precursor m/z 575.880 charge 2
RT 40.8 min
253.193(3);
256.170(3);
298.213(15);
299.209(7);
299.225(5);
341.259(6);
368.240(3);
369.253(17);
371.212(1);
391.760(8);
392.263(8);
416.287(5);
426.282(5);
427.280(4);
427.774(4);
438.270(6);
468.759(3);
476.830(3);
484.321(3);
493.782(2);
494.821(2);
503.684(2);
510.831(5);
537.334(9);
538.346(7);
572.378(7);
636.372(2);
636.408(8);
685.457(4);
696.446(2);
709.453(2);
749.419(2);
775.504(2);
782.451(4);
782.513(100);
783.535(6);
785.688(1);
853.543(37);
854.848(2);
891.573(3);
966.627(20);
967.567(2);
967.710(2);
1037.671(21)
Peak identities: 298.213 -> b3, 369.253 -> b4, 391.760 -> y8(2+), 416.287 -> y4, 427.280 -> y9(2+), 438.270 -> int(PIGVA), 510.831 -> y11-17(2+), 572.378 -> y6, 636.408 -> b7, 685.457 -> y7, 782.513 -> y8, 853.543 -> y9, 966.627 -> y10, 1037.671 -> y11
Matches: {"IALAPIGVAVVK": "near certain, 99%"}
Chemical formula: C55H99N13O13 | Monoisotopic mass: 1149.7485 Da | Matched intensity: 71% | Bonds covered: 8 of 11 | Protein match: Inner membrane protein YccF (CCNA_02196, A0A0H3CBF4) | Residues: 120-131

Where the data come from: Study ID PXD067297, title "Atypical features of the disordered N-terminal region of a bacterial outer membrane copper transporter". Sample organism: Caulobacter vibrioides NA1000. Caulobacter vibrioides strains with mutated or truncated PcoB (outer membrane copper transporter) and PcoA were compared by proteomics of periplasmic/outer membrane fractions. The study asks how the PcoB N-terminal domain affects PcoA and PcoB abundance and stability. Recorded for this sample: strain: NA1000; medium: PYE. Cleavage enzyme: trypsin. Instrument | timsTOF Pro.